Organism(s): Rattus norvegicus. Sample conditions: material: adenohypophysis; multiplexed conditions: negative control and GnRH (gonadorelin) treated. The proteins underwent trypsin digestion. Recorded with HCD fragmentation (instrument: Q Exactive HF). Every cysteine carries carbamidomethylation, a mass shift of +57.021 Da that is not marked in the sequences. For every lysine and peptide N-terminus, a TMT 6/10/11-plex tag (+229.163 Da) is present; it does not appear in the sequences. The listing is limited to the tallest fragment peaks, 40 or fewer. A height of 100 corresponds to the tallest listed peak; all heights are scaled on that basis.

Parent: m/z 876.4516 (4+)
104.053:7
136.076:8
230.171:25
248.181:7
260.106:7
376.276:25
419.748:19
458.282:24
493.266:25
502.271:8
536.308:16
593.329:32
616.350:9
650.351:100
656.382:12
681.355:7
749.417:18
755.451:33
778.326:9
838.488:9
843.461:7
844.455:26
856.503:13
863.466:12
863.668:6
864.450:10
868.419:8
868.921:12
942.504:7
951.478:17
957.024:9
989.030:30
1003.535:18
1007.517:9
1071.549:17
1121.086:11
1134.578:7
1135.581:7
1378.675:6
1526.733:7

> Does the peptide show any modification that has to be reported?
Yes, namely oxidation on M7.

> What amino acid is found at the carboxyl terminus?
Lysine, symbol K.

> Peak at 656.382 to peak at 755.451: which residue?
They sit 99.069 apart, and that matches valine (V) (residue mass 99.068).

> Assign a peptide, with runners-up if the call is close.
IDPTVTM[Oxidation]MQVEEKPDVTYSDVGGCK
Assignment confidence: 0.98

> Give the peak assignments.
104.053 is immonium M, 136.076 is immonium Y, 230.171 is tag ion, 260.106 is MQ internal, 376.276 is y1, 458.282 is b2, 536.308 is y2, 593.329 is y3, 616.350 is EEK internal, 650.351 is y4, 656.382 is b4, 749.417 is y5, 755.451 is b5, 838.488 is b6-18, 856.503 is b6, 864.450 is y6, 942.504 is y13(2+), 951.478 is y7, 989.030 is b13(2+), 1003.535 is b7, 1071.549 is y15(2+), 1121.086 is y16(2+), 1134.578 is b8, 1135.581 is b8 isotope, 1526.733 is y12

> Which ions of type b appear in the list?
b2, b4, b5, b6, b7, b8 and b13.

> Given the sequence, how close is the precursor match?
m/z (calc) = 876.4485; error = +3.5 ppm.

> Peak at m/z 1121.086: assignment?
Ion: y16(2+). m/z: 1121.086. Corresponds to the last 16 residues (VEEKPDVTYSDVGGCK), charge 2+.

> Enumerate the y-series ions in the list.
y1, y2, y3, y4, y5, y6, y7, y12, y13, y15 and y16.